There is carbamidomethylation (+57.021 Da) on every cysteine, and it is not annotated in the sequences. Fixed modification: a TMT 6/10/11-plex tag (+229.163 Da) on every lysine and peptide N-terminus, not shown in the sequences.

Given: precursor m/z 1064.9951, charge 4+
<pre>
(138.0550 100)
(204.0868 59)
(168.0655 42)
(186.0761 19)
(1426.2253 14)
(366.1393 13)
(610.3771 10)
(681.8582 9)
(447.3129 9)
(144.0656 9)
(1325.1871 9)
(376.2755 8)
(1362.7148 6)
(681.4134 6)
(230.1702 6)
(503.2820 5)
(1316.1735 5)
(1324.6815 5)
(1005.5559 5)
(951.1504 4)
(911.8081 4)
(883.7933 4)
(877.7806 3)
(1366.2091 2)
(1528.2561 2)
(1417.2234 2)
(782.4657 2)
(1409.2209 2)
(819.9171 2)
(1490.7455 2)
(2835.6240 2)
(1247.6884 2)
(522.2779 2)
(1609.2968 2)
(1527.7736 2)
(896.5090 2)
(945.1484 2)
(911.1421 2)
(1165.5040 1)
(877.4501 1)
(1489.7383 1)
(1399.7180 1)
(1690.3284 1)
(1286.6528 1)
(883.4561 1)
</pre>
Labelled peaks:
376.2755: y1 +K
447.3129: y2 +A
610.3771: y3 +Y
681.4134: y4 +A
782.4657: y5 +T
896.5090: y6 +N
1286.6528: y9 +FEN
522.2779: b2 +YE
1005.5559: b6
503.2820: b6(2+)
1247.6884: b8 +LE
1362.7148: b9 +D
681.8582: b9(2+)
819.9171: b11(2+) +FE
138.0550: HexNAc fragment oxonium
144.0656: HexNAc fragment oxonium
168.0655: HexNAc-2H2O oxonium
186.0761: HexNAc-H2O oxonium
204.0868: HexNAc oxonium
366.1393: HexHexNAc oxonium
883.4561: Y0(3+)
951.1504: Y1(3+)
1324.6815: Y0(2+)
1426.2253: Y1(2+)
1527.7736: Y2(2+)
230.1702: whole tag
883.7933: Y0(3+) isotope
1325.1871: Y0(2+) isotope
Interpretation: YELRVDLEDFENNTAYAK with an N-glycan of about 1607 Da, composition not settled, taking the precursor as the M+2 isotope peak
Reliability: 0.90

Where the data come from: Species sampled: Homo sapiens. Experimental condition: material: lung tissue; clinical group: never-smoker lung adenocarcinoma without EGFR or ALK alteration; extract: tryptic peptides, high-pH reversed-phase fraction, global proteome; fraction: 5. The protein sample was treated with trypsin for digestion. Data were collected with HCD fragmentation on Q Exactive.